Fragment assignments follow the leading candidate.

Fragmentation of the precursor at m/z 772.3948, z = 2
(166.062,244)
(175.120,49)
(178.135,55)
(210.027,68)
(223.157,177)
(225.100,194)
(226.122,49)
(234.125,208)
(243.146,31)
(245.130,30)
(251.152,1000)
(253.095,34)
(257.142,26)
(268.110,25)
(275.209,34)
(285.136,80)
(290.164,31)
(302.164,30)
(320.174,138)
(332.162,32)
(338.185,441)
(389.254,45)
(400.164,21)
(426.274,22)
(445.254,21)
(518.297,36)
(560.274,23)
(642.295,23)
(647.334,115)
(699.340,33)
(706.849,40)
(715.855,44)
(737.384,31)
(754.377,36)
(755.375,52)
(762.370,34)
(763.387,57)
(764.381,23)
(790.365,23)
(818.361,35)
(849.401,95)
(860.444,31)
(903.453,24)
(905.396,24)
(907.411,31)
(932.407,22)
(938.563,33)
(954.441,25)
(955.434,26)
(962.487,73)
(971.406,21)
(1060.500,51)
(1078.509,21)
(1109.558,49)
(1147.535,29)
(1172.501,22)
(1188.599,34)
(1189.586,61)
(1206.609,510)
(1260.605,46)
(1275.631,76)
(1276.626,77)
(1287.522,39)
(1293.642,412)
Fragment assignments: 275.209: y2 | 389.254: y3 | 518.297: y4 | 647.334: y5 | 762.370: y6 | 849.401: y7 | 962.487: y8 | 1109.558: y9 | 1206.609: y10 | 1293.642: y11 | 715.855: y12++ | 251.152: b2 | 338.185: b3 | 699.340: b12++ | 1188.599: y10-H2O | 1189.586: y10-NH3 | 1275.631: y11-H2O | 1276.626: y11-NH3 | 706.849: y12-H2O++ | 320.174: b3-H2O | 223.157: a2 | 763.387: prec-H2O++ | 225.100: int HS | 243.146: int NK | 245.130: int PF | 332.162: int SPF | 560.274: int PFLSD
Sequence: LHSPFLSDEENKK [99%]
Modifications: none | Monoisotopic mass: 1542.7678 Da | Intensity explained: 70% | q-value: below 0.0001 | Observed mass: 1542.775 Da | Order not shown by the fragments: none

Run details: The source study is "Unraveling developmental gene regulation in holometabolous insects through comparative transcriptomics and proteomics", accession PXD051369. organism=Bombyx mori. Sample details: material: whole animal; time: egg, freshly laid (white); stage: egg. Protein digestion was performed with trypsin. Mass spectrometer Orbitrap Exploris 480, fragmentation HCD.